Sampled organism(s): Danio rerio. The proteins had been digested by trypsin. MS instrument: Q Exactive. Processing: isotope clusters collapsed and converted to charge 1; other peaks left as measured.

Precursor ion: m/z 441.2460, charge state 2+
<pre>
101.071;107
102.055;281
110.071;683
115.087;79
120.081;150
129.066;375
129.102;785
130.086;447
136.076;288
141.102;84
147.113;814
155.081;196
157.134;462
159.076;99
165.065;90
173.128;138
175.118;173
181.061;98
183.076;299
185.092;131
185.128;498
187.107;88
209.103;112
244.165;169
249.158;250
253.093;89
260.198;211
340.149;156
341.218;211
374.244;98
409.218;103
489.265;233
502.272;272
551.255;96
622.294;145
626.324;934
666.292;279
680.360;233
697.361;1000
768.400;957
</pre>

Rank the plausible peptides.
LAAHDNLK
How sure: secure

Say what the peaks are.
{"147.113": "y1", "260.198": "y2", "374.244": "y3", "489.265": "y4", "626.324": "y5", "697.361": "y6", "768.400": "y7", "185.128": "b2", "622.294": "b6", "129.102": "y1-H2O", "130.086": "y1-NH3", "157.134": "a2", "209.103": "AH internal", "253.093": "HD internal", "110.071": "imm. H"}

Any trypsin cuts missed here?
Zero missed sites.

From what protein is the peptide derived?
Fatty acid-binding protein, intestinal (fabp2, Q8AX65), residues 31 to 38.

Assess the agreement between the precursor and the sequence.
Computed m/z 441.2456, giving +0.9 ppm error.

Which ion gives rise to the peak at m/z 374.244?
m/z 374.244 = y3; the last 3 residues (NLK), charge 1+.